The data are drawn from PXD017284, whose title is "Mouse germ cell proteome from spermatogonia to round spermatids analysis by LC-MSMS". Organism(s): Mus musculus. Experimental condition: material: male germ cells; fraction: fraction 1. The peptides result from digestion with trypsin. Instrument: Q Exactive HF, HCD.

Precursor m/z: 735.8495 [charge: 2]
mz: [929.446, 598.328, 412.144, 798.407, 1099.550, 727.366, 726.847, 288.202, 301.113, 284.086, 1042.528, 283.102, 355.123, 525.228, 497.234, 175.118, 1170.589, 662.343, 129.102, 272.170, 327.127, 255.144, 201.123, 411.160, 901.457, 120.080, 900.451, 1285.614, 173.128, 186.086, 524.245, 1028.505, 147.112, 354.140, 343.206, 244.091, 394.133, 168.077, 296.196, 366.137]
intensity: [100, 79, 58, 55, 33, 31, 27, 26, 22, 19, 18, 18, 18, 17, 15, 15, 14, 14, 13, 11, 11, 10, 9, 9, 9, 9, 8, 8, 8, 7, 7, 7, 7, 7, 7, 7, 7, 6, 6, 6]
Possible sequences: {"QGDAGIMAEPASAPR": "firm, 99%"}
Modifications: none; Molecular formula: C60H99N19O22S; Monoisotopic mass: 1469.6933 Da; Explained intensity: 79%; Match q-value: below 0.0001; Precursor neutral mass: 1469.684 Da
Fragment annotation: 175.118 = y1 | 272.170 = y2 | 343.206 = y3 | 598.328 = y6 | 727.366 = y7 | 798.407 = y8 | 929.446 = y9 | 1042.528 = y10 | 1099.550 = y11 | 1170.589 = y12 | 1285.614 = y13 | 186.086 = b2 | 301.113 = b3 | 255.144 = y2-NH3 | 168.077 = b2-H2O | 283.102 = b3-H2O | 284.086 = b3-NH3 | 354.140 = b4-H2O | 355.123 = b4-NH3 | 411.160 = b5-H2O | 412.144 = b5-NH3 | 524.245 = b6-H2O | 525.228 = b6-NH3 | 726.847 = parent-H2O 2+ | 244.091 = int GDA